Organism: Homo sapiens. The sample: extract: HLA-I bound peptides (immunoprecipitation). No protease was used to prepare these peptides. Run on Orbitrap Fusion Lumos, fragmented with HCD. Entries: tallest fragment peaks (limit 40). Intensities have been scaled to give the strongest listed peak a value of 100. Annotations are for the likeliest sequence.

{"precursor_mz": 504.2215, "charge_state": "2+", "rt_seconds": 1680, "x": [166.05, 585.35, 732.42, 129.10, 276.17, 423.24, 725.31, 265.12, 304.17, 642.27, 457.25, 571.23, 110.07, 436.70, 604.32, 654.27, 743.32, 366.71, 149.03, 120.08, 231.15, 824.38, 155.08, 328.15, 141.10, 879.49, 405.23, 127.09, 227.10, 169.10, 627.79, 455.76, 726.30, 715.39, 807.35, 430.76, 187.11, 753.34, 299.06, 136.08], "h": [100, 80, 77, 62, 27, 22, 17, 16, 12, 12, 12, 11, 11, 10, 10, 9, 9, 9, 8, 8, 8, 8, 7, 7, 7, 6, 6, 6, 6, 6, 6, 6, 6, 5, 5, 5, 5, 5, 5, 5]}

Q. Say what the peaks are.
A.
166.05: y1
265.12: y2
169.10: b2
642.27: b6
743.32: b7
725.31: b7-H2O
824.38: b8-H2O
141.10: a2
328.15: int(PET)
571.23: int(PETNE)

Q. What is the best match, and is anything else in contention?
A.
#1 APETNETVM[+15.9949]: 99%